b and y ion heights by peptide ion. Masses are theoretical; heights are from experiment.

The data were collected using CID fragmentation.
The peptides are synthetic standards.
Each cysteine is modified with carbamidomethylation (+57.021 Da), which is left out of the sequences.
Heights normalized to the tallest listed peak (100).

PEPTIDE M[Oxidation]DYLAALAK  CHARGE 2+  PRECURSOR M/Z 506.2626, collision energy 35
147.113 Th, 2 <y1>
218.150 Th, 23 <y2>
237.158 Th, 1 <y5^2+>
263.070 Th, 34 <b2>
293.700 Th, 1 <y6^2+>
331.234 Th, 18 <y3>
375.231 Th, 3 <y7^2+>
402.271 Th, 41 <y4>
426.133 Th, 77 <b3>
432.745 Th, 1 <y8^2+>
473.308 Th, 86 <y5>
539.217 Th, 15 <b4>
586.392 Th, 100 <y6>
610.254 Th, 10 <b5>
681.291 Th, 9 <b6>
749.456 Th, 81 <y7>
794.375 Th, 21 <b7>
864.483 Th, 17 <y8>
865.412 Th, 14 <b8>

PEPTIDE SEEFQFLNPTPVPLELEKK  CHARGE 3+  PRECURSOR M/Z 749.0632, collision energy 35
217.082 Th, 5 <b2>
259.171 Th, 2 <y4^2+>
275.208 Th, 2 <y2>
323.692 Th, 1 <y5^2+>
346.124 Th, 14 <b3>
380.234 Th, 1 <y6^2+>
404.250 Th, 1 <y3>
428.761 Th, 19 <y7^2+>
478.295 Th, 1 <y8^2+>
493.193 Th, 12 <b4>
517.334 Th, 3 <y4>
526.821 Th, 13 <y9^2+>
577.345 Th, 3 <y10^2+>
621.251 Th, 13 <b5>
625.871 Th, 31 <y11^2+>
646.377 Th, 2 <y5>
682.893 Th, 41 <y12^2+>
739.435 Th, 52 <y13^2+>
759.461 Th, 1 <y6>
768.320 Th, 12 <b6>
812.969 Th, 100 <y14^2+>
856.514 Th, 12 <y7>
876.998 Th, 62 <y15^2+>
881.404 Th, 14 <b7>
950.533 Th, 76 <y16^2+>
955.582 Th, 2 <y8>
995.447 Th, 10 <b8>
1015.054 Th, 99 <y17^2+>
1050.038 Th, 1 <b18^2+>
1052.635 Th, 23 <y9>
1092.500 Th, 1 <b9>
1153.683 Th, 1 <y10>
1193.547 Th, 4 <b10>
1250.735 Th, 3 <y11>
1290.600 Th, 1 <b11>
1364.778 Th, 1 <y12>
1389.668 Th, 4 <b12>
1477.862 Th, 1 <y13>
1599.805 Th, 1 <b14>
1728.848 Th, 1 <b15>
1841.932 Th, 1 <b16>
1970.975 Th, 1 <b17>

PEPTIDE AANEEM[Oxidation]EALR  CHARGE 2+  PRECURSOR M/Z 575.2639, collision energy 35
175.119 Th, 8 <y1>
257.124 Th, 4 <b3>
288.203 Th, 16 <y2>
359.240 Th, 13 <y3>
382.684 Th, 1 <y6^2+>
386.167 Th, 10 <b4>
447.205 Th, 2 <y7^2+>
488.283 Th, 11 <y4>
504.227 Th, 100 <y8^2+>
515.210 Th, 7 <b5>
539.745 Th, 10 <y9^2+>
635.318 Th, 22 <y5>
662.245 Th, 4 <b6>
764.361 Th, 38 <y6>
791.288 Th, 6 <b7>
862.325 Th, 7 <b8>
893.403 Th, 19 <y7>
975.409 Th, 17 <b9>
1007.446 Th, 10 <y8>
1078.483 Th, 1 <y9>

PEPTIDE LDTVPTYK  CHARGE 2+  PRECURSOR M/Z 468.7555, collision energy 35
147.113 Th, 1 <y1>
229.118 Th, 39 <b2>
254.642 Th, 1 <y4^2+>
304.176 Th, 1 <y5^2+>
310.176 Th, 1 <y2>
330.166 Th, 9 <b3>
354.700 Th, 4 <y6^2+>
411.224 Th, 24 <y3>
412.213 Th, 3 <y7^2+>
429.234 Th, 16 <b4>
508.277 Th, 62 <y4>
526.287 Th, 1 <b5>
607.345 Th, 13 <y5>
627.335 Th, 1 <b6>
708.393 Th, 100 <y6>
790.398 Th, 1 <b7>
823.420 Th, 12 <y7>

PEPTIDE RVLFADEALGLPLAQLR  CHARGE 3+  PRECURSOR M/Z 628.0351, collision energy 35
185.134 Th, 1 <b3^2+>
244.153 Th, 1 <y4^2+>
256.177 Th, 1 <b2>
288.203 Th, 2 <y2>
294.187 Th, 1 <b5^2+>
300.695 Th, 1 <y5^2+>
349.221 Th, 23 <y6^2+>
351.700 Th, 1 <b6^2+>
369.261 Th, 1 <b3>
405.763 Th, 4 <y7^2+>
416.222 Th, 4 <b7^2+>
416.262 Th, 4 <y3>
434.274 Th, 2 <y8^2+>
451.740 Th, 5 <b8^2+>
487.299 Th, 7 <y4>
490.816 Th, 3 <y9^2+>
508.282 Th, 14 <b9^2+>
516.329 Th, 1 <b4>
526.335 Th, 1 <y10^2+>
536.793 Th, 30 <b10^2+>
587.366 Th, 1 <b5>
590.856 Th, 1 <y11^2+>
593.335 Th, 100 <b11^2+>
600.383 Th, 3 <y5>
641.861 Th, 1 <b12^2+>
648.370 Th, 1 <y12^2+>
697.436 Th, 87 <y6>
698.403 Th, 28 <b13^2+>
702.393 Th, 1 <b6>
733.922 Th, 7 <b14^2+>
757.422 Th, 1 <y14^2+>
797.951 Th, 5 <b15^2+>
810.520 Th, 5 <y7>
831.436 Th, 1 <b7>
854.493 Th, 4 <b16^2+>
867.541 Th, 19 <y8>
902.473 Th, 8 <b8>
980.625 Th, 1 <y9>
1015.557 Th, 3 <b9>
1051.662 Th, 1 <y10>
1072.579 Th, 17 <b10>
1185.663 Th, 9 <b11>

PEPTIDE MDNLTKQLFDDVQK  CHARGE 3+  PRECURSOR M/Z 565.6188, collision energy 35
245.137 Th, 1 <y4^2+>
247.075 Th, 13 <b2>
275.171 Th, 1 <y2>
302.650 Th, 1 <y5^2+>
352.176 Th, 1 <b6^2+>
361.118 Th, 11 <b3>
374.240 Th, 7 <y3>
376.185 Th, 17 <y6^2+>
416.205 Th, 8 <b7^2+>
432.727 Th, 7 <y7^2+>
472.747 Th, 19 <b8^2+>
474.202 Th, 12 <b4>
489.267 Th, 13 <y4>
496.756 Th, 10 <y8^2+>
546.281 Th, 11 <b9^2+>
560.803 Th, 1 <y9^2+>
575.249 Th, 6 <b5>
603.795 Th, 6 <b10^2+>
604.294 Th, 47 <y5>
611.327 Th, 63 <y10^2+>
661.308 Th, 6 <b11^2+>
667.869 Th, 27 <y11^2+>
703.344 Th, 10 <b6>
710.842 Th, 2 <b12^2+>
724.891 Th, 100 <y12^2+>
751.362 Th, 78 <y6>
774.872 Th, 12 <b13^2+>
782.404 Th, 91 <y13^2+>
831.403 Th, 12 <b7>
864.446 Th, 17 <y7>
944.487 Th, 8 <b8>
992.505 Th, 4 <y8>
1091.555 Th, 1 <b9>
1120.600 Th, 1 <y9>
1206.582 Th, 1 <b10>
1321.609 Th, 1 <b11>